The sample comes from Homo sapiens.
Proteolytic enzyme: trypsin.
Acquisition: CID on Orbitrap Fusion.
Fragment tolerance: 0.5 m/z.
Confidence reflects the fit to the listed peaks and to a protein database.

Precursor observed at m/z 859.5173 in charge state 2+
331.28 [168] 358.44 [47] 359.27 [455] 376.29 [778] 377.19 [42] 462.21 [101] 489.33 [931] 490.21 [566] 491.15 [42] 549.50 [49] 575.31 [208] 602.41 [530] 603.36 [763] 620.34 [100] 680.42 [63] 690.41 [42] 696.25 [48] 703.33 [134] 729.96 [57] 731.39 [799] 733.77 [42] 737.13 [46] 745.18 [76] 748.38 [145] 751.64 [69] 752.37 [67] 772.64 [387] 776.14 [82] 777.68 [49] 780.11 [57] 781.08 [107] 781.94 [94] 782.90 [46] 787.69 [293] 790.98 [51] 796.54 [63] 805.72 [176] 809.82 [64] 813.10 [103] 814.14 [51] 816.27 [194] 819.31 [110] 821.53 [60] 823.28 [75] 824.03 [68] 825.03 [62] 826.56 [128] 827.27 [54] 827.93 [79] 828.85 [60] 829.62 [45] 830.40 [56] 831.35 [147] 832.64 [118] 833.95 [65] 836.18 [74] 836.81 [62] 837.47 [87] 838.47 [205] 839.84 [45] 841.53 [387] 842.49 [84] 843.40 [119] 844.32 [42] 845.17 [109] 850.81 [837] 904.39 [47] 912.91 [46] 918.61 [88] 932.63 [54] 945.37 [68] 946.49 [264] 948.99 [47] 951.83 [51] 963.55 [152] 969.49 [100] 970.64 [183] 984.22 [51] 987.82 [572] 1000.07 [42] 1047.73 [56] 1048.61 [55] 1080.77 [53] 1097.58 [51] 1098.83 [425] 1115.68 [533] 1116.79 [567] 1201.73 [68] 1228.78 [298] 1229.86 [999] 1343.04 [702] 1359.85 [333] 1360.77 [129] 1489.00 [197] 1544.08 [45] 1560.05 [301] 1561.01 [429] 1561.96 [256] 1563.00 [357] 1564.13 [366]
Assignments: 376.29 = y1, 489.33 = y2, 602.41 = y3, 772.64 = y4, 987.82 = y6, 1115.68 = y7, 1228.78 = y8, 1359.85 = y9, 680.42 = y9^2, 359.27 = b1, 603.36 = b3, 731.39 = b4, 946.49 = b6, 970.64 = y6-NH3, 331.28 = a1, 462.21 = a2, 575.31 = a3, 703.33 = a4, 1201.73 = a8, 850.81 = p-H2O^2, 377.19 = y1 iso1, 1360.77 = y9 iso1
Likeliest peptide: (tmt)-EMLQQSK(ac)ILK(tmt), very strong
Monoisotopic mass: 1717.0214 Da; Error: -0.8 ppm; Explained intensity: 44%; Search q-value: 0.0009; Measured neutral mass: 1717.020 Da